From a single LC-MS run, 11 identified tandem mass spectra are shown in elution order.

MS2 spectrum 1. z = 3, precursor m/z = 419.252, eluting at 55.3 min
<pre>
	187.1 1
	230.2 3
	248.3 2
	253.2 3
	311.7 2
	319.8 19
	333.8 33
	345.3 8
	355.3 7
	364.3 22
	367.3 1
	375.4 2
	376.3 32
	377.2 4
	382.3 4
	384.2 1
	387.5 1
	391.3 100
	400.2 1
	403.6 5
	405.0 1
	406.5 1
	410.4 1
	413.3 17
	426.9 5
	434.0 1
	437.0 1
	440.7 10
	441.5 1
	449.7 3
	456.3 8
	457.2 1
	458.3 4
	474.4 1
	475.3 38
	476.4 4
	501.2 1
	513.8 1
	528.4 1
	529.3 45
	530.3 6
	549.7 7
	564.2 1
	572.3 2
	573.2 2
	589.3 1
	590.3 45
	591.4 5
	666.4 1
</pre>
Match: (tmt)-DLAHDVK(tmt) (99%)
Peak identities: {"333.8": "b4++", "345.3": "b1", "355.3": "y4-H2O++", "364.3": "y4++", "376.3": "y1", "377.2": "y1 iso1", "382.3": "b5-H2O++", "391.3": "b5++", "413.3": "p-H2O+++", "440.7": "b6++", "456.3": "y6++", "475.3": "y2", "476.4": "y2 iso1", "529.3": "b3", "530.3": "b3 iso1", "590.3": "y3", "591.4": "y3 iso1"}

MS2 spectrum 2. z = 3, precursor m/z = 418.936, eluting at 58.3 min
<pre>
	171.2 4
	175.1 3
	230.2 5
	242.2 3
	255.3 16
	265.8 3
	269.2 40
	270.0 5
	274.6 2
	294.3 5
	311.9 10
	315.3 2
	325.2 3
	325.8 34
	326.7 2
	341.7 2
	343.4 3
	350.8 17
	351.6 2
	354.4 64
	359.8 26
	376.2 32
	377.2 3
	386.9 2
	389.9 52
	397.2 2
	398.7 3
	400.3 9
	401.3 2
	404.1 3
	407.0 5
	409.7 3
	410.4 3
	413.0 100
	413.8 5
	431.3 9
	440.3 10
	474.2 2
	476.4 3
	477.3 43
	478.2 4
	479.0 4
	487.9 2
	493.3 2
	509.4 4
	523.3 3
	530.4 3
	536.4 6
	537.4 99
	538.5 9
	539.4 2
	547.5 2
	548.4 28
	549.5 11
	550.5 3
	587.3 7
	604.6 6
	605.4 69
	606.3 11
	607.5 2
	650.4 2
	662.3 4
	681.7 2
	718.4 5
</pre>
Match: (tmt)-LGHLGATK(tmt) (99%)
Peak identities: {"269.2": "b3++", "315.3": "a1", "325.8": "b4++", "350.8": "y5-H2O++", "354.4": "b5++", "359.8": "y5++", "376.2": "y1", "377.2": "y1 iso1", "389.9": "b6++", "400.3": "b2", "401.3": "b2 iso1", "413.0": "p-H2O+++", "431.3": "b7-H2O++", "440.3": "b7++", "477.3": "y2", "478.2": "y2 iso1", "509.4": "a3", "530.4": "y3-H2O", "537.4": "b3", "538.5": "b3 iso1", "548.4": "y3", "549.5": "y3 iso1", "605.4": "y4", "606.3": "y4 iso1", "650.4": "b4", "718.4": "y5"}

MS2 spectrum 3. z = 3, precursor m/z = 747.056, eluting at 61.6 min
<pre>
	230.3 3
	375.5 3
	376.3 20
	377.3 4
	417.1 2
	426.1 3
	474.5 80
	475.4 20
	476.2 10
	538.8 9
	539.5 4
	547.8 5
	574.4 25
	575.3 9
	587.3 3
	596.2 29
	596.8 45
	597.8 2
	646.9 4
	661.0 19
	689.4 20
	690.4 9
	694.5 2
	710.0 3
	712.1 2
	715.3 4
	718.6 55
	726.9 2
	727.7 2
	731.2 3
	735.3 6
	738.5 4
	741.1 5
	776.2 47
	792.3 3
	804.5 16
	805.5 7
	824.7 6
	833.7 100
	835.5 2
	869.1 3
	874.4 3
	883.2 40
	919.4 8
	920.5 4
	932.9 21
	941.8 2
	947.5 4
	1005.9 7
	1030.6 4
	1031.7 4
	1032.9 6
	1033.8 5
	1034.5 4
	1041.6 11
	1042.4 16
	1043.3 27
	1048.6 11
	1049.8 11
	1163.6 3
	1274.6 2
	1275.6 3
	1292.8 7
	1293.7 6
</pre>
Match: (tmt)-K(tmt)SSADEDEDDDVVK(tmt) (99%)
Peak identities: {"376.3": "y1", "377.3": "y1 iso1", "474.5": "b5++", "538.8": "b6++", "574.4": "y3", "575.3": "y3 iso1", "596.8": "b7++", "646.9": "y9++", "661.0": "b8++", "689.4": "y4", "690.4": "y4 iso1", "718.6": "b9++", "776.2": "b10++", "804.5": "y5", "805.5": "y5 iso1", "833.7": "b11++", "883.2": "b12++", "919.4": "y6", "920.5": "y6 iso1", "932.9": "b13++", "947.5": "b5", "1030.6": "y7-H2O", "1048.6": "y7", "1163.6": "y8", "1274.6": "y9-H2O"}

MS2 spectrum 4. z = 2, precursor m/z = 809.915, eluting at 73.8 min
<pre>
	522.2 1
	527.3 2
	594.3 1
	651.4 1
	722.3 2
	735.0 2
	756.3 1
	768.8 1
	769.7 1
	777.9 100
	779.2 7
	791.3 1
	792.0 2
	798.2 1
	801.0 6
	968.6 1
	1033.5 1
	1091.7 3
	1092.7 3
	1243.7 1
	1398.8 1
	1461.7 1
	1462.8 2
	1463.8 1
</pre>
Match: (tmt)-YEEM(ox)VQSMK(tmt) (90%)
Peak identities: {"594.3": "y3", "722.3": "y4", "801.0": "p-H2O++"}

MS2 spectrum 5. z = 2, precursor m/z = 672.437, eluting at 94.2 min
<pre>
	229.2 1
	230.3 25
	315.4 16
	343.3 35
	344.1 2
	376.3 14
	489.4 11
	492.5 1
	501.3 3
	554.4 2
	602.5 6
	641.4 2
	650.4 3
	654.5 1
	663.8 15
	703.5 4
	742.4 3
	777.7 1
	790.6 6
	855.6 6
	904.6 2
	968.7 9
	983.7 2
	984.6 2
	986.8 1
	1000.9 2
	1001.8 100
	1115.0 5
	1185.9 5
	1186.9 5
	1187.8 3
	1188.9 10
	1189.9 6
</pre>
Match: (tmt)-LPNSTLIK(tmt) (99%)
Peak identities: {"315.4": "a1", "343.3": "b1", "376.3": "y1", "489.4": "y2", "501.3": "y7++", "554.4": "b3", "602.5": "y3", "641.4": "b4", "663.8": "p-H2O++", "703.5": "y4", "742.4": "b5", "790.6": "y5", "855.6": "b6", "904.6": "y6", "968.7": "b7", "983.7": "y7-H2O", "1001.8": "y7"}

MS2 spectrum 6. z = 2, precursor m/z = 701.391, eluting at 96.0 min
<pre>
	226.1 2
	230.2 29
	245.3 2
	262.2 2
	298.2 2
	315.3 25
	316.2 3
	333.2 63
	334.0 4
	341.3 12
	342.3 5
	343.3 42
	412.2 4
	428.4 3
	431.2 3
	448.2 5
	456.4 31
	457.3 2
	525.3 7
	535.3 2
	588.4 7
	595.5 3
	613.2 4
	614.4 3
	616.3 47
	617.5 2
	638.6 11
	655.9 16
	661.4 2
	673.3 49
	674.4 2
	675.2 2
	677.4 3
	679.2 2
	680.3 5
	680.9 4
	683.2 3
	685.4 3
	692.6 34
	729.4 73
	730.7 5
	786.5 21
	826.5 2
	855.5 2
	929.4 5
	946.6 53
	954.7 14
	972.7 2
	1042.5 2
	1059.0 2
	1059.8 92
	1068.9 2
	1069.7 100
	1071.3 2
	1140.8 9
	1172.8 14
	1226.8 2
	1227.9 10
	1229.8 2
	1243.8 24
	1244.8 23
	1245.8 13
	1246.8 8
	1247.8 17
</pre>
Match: (tmt)-ILC(cam)LPQDASR (99%)
Peak identities: {"262.2": "y2", "315.3": "a1", "333.2": "y3", "343.3": "b1", "428.4": "a2", "431.2": "y4-NH3", "448.2": "y4", "456.4": "b2", "457.3": "b2 iso1", "588.4": "a3", "616.3": "b3", "617.5": "b3 iso1", "673.3": "y6", "674.4": "y6 iso1", "692.6": "p-H2O++", "729.4": "b4", "786.5": "y7", "826.5": "b5", "929.4": "y8-NH3", "946.6": "y8", "954.7": "b6", "1059.8": "y9", "1069.7": "b7", "1140.8": "b8", "1227.9": "b9"}

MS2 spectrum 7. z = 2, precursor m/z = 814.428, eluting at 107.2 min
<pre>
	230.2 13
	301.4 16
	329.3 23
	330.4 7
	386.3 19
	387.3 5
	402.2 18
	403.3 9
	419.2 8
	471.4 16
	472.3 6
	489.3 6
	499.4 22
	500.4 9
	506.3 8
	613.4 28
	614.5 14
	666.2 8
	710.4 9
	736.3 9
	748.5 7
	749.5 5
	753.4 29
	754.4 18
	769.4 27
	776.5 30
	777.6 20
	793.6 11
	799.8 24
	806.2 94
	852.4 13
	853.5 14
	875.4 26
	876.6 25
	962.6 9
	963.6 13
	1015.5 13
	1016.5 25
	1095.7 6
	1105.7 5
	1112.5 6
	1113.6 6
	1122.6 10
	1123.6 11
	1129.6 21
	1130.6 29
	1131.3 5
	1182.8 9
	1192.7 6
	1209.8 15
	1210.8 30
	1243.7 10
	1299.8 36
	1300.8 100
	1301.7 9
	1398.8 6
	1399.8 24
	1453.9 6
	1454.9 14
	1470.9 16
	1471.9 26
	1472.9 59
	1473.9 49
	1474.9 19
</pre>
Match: (tmt)-VGLNYVSC(cam)SPFR (99%)
Peak identities: {"301.4": "a1", "329.3": "b1", "386.3": "b2", "387.3": "b2 iso1", "402.2": "y3-NH3", "419.2": "y3", "471.4": "a3", "489.3": "y4-NH3", "499.4": "b3", "500.4": "b3 iso1", "506.3": "y4", "613.4": "b4", "614.5": "b4 iso1", "666.2": "y5", "736.3": "y6-NH3", "748.5": "a5", "753.4": "y6", "754.4": "y6 iso1", "776.5": "b5", "852.4": "y7", "875.4": "b6", "962.6": "b7", "1015.5": "y8", "1105.7": "b8-NH3", "1112.5": "y9-NH3", "1113.6": "y9-NH3 iso1", "1122.6": "b8", "1129.6": "y9", "1192.7": "b9-NH3", "1209.8": "b9", "1299.8": "y11", "1453.9": "b11"}

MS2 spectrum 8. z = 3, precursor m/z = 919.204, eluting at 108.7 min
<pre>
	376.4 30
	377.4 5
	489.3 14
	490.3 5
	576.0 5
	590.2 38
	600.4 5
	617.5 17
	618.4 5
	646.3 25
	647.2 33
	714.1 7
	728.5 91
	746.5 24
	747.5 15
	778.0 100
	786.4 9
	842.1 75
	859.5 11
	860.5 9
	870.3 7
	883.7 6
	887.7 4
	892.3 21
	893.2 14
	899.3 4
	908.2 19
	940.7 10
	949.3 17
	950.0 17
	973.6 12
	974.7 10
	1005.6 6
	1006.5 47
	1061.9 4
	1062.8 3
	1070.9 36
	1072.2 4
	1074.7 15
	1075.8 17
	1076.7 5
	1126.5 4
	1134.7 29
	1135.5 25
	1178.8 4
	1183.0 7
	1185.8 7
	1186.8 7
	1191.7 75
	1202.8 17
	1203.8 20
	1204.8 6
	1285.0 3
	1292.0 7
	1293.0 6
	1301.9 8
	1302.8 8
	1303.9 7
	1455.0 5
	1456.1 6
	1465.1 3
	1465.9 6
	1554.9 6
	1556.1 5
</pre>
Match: (tmt)-K(tmt)QTAYQLYVQTNLEQIK(tmt) (99%)
Peak identities: {"376.4": "y1", "377.4": "y1 iso1", "489.3": "y2", "490.3": "y2 iso1", "590.2": "b6++", "600.4": "y3-NH3", "617.5": "y3", "618.4": "y3 iso1", "646.3": "b7++", "746.5": "y4", "859.5": "y5", "887.7": "b4", "892.3": "b11++", "949.3": "b12++", "973.6": "y6", "1005.6": "b13++", "1074.7": "y7", "1178.8": "b6", "1185.8": "y8-NH3", "1202.8": "y8", "1292.0": "b7", "1293.0": "b7 iso1", "1301.9": "y9", "1302.8": "y9 iso1", "1455.0": "b8", "1465.1": "y10"}

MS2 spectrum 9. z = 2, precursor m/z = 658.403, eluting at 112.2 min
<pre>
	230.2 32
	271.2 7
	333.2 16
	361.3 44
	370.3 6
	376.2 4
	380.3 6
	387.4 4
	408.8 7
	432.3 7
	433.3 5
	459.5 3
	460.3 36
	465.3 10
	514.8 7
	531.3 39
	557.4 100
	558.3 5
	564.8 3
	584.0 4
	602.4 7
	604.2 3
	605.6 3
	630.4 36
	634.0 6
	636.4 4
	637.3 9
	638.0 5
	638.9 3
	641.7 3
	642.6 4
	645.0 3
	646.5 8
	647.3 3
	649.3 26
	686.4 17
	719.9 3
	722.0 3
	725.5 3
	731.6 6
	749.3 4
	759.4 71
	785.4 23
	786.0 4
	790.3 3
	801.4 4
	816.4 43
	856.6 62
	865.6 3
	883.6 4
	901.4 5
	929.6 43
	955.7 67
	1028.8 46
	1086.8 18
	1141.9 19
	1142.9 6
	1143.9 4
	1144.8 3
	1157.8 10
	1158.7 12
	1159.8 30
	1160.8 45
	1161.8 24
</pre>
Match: (tmt)-MVAVEGIVIR (99%)
Peak identities: {"271.2": "y2-NH3", "333.2": "a1", "361.3": "b1", "370.3": "y3-NH3", "387.4": "y3", "432.3": "a2", "460.3": "b2", "531.3": "b3", "557.4": "y5", "558.3": "y5 iso1", "602.4": "a4", "630.4": "b4", "649.3": "p-H2O++", "686.4": "y6", "759.4": "b5", "785.4": "y7", "816.4": "b6", "856.6": "y8", "929.6": "b7", "955.7": "y9", "1028.8": "b8", "1141.9": "b9", "1142.9": "b9 iso1"}

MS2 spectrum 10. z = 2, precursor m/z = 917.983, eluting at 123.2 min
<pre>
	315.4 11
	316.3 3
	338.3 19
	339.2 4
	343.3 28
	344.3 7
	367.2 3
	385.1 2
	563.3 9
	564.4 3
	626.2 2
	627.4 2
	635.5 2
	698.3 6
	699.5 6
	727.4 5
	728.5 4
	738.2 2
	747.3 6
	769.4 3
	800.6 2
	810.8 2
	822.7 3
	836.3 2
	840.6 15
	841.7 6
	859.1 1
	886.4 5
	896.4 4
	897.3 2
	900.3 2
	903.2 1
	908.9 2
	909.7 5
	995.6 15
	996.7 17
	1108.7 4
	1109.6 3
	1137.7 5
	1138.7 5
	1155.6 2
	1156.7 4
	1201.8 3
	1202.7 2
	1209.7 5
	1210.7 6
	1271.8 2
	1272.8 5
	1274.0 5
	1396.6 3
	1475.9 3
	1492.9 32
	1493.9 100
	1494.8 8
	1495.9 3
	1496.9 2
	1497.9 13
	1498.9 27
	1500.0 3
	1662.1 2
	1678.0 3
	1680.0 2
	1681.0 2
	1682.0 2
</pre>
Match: (tmt)-IPWTLPAEGTSDYR (90%)
Peak identities: {"315.4": "a1", "338.3": "y2", "343.3": "b1", "727.4": "b4", "822.7": "b5-H2O", "840.6": "b5", "841.7": "b5 iso1", "995.6": "y9", "1108.7": "y10", "1109.6": "y10 iso1", "1137.7": "b8", "1209.7": "y11", "1492.9": "y13", "1497.9": "b12"}

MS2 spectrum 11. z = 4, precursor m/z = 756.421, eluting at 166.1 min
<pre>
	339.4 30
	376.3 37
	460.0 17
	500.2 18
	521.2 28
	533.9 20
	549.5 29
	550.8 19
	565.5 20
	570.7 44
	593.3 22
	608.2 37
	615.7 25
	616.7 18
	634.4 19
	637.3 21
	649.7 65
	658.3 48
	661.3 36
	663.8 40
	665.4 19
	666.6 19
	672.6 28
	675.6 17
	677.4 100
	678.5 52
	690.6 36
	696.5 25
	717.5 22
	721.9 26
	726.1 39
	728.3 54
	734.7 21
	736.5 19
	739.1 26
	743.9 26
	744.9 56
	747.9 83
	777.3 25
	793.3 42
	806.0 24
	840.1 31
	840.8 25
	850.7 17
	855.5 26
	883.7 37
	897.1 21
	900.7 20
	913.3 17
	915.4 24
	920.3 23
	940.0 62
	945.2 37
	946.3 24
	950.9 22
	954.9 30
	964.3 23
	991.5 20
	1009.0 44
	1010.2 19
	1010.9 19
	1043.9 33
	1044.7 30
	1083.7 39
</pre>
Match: (tmt)-ALMLVTGTESPVVVVLSGSM(ox)EPGFK(tmt) (90%)
Peak identities: {"339.4": "y4++", "376.3": "y1", "549.5": "y8++", "658.3": "b4", "677.4": "y4", "678.5": "y4 iso1", "915.4": "b7", "920.3": "b16++", "940.0": "y16++"}

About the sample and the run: In terms of species, the sample is from Paratrimastix pyriformis. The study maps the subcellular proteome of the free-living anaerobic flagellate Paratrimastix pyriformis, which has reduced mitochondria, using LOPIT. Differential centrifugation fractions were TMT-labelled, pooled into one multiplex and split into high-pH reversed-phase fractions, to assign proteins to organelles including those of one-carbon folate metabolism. Differential centrifugation fractions (9 pellets plus cytosol); SP3 trypsin digestion; TMT10plex labelling; pooled and high-pH reversed-phase fractionated into 8 fractions; nanoLC on 50 cm EASY-Spray column, Orbitrap Fusion SPS-MS3. The sample: material: cells; tmt channels: differential centrifugation subcellular fractions (LOPIT). The protease here was trypsin. Acquisition: CID on Orbitrap Fusion. Fragment masses are of low resolution, good to about 0.5 m/z.